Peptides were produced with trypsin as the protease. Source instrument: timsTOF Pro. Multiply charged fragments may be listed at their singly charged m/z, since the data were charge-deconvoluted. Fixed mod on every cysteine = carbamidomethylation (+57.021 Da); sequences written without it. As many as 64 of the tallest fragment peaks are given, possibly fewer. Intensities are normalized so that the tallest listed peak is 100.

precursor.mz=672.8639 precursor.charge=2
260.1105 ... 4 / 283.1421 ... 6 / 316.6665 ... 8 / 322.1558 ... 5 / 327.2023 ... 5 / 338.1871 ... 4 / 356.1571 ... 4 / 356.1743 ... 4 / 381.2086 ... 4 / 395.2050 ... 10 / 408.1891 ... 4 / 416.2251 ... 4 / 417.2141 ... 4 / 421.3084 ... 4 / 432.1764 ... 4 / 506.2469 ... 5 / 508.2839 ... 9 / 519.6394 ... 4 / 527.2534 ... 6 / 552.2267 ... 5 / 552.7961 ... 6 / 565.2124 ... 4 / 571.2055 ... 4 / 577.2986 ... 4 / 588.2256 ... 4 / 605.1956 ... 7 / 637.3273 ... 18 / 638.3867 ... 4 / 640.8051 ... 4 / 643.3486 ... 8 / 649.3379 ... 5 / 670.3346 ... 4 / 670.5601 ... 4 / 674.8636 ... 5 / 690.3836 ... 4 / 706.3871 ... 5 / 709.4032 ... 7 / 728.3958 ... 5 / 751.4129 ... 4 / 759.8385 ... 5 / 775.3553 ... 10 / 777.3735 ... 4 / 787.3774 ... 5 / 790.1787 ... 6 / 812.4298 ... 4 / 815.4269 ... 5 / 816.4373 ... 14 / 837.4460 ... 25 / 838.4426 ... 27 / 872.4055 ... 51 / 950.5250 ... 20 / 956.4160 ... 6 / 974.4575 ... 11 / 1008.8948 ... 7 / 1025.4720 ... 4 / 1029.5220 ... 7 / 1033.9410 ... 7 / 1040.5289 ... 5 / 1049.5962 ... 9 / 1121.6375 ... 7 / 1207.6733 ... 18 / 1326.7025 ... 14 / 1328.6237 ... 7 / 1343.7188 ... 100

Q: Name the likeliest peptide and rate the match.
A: HSAVISLPTTYR
Confidence in the match: 99%

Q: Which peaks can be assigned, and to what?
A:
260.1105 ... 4 unknown / 283.1421 ... 6 unknown / 316.6665 ... 8 unknown / 322.1558 ... 5 unknown / 327.2023 ... 5 unknown / 338.1871 ... 4 y2+ / 356.1571 ... 4 unknown / 356.1743 ... 4 unknown / 381.2086 ... 4 unknown / 395.2050 ... 10 b4+ / 408.1891 ... 4 unknown / 416.2251 ... 4 unknown / 417.2141 ... 4 unknown / 421.3084 ... 4 unknown / 432.1764 ... 4 unknown / 506.2469 ... 5 unknown / 508.2839 ... 9 b5+ / 519.6394 ... 4 unknown / 527.2534 ... 6 unknown / 552.2267 ... 5 unknown / 552.7961 ... 6 unknown / 565.2124 ... 4 unknown / 571.2055 ... 4 unknown / 577.2986 ... 4 b6-H2O+ / 588.2256 ... 4 unknown / 605.1956 ... 7 unknown / 637.3273 ... 18 y5+ / 638.3867 ... 4 unknown / 640.8051 ... 4 unknown / 643.3486 ... 8 unknown / 649.3379 ... 5 unknown / 670.3346 ... 4 unknown / 670.5601 ... 4 unknown / 674.8636 ... 5 unknown / 690.3836 ... 4 b7-H2O+ / 706.3871 ... 5 unknown / 709.4032 ... 7 unknown / 728.3958 ... 5 unknown / 751.4129 ... 4 unknown / 759.8385 ... 5 unknown / 775.3553 ... 10 unknown / 777.3735 ... 4 unknown / 787.3774 ... 5 unknown / 790.1787 ... 6 unknown / 812.4298 ... 4 unknown / 815.4269 ... 5 unknown / 816.4373 ... 14 unknown / 837.4460 ... 25 y7+ / 838.4426 ... 27 unknown / 872.4055 ... 51 unknown / 950.5250 ... 20 y8+ / 956.4160 ... 6 unknown / 974.4575 ... 11 unknown / 1008.8948 ... 7 unknown / 1025.4720 ... 4 unknown / 1029.5220 ... 7 unknown / 1033.9410 ... 7 unknown / 1040.5289 ... 5 unknown / 1049.5962 ... 9 y9+ / 1121.6375 ... 7 unknown / 1207.6733 ... 18 y11+ / 1326.7025 ... 14 unknown / 1328.6237 ... 7 unknown / 1343.7188 ... 100 unknown